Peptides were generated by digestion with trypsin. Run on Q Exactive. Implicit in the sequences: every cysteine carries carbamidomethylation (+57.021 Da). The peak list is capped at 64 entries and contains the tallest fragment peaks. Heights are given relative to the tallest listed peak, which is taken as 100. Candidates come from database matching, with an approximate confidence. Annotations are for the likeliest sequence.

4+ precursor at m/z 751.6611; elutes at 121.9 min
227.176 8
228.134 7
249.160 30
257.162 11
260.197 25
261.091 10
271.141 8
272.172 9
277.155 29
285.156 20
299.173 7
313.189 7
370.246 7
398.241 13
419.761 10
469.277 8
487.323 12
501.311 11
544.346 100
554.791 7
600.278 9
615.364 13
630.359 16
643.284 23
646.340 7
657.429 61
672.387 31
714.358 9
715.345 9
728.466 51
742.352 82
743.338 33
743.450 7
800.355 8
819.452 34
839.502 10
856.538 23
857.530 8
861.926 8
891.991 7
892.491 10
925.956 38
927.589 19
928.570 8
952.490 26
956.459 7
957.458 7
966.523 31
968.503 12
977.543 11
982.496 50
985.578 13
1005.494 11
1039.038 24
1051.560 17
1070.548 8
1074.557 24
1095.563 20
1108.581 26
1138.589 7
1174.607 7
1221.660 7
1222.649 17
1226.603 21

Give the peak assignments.
* 260.197 = y2
* 487.323 = y5
* 544.346 = y6
* 657.429 = y7
* 728.466 = y8
* 891.991 = y17^2+
* 643.284 = b6
* 742.352 = b7
* 952.490 = b9
* 1051.560 = b10
* 1108.581 = b11
* 554.791 = b11^2+
* 1221.660 = b12
* 861.926 = b16^2+
* 925.956 = b17^2+
* 982.496 = b18^2+
* 1039.038 = b19^2+
* 1074.557 = b20^2+
* 1138.589 = b21^2+
* 839.502 = y9-NH3
* 714.358 = a7
* 227.176 = internal II
* 228.134 = internal LGG
* 271.141 = internal AQA
* 285.156 = internal GGAV
* 299.173 = internal ALGG
* 313.189 = internal IAQ
* 892.491 = y17^2+ iso1

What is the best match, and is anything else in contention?
AAYAEHVPLVGICFGHQIIAQALGGAVIK
Match probability: 0.99
Competing matches: nothing close
Probably mixed in: YLMEFFGPVFPR, 2+, precursor 751.88. Ions: y2 272.172, b2 277.155, y5 615.364, y6 672.387, y7 819.452, y8 966.523, y9 1095.563, y10 1226.603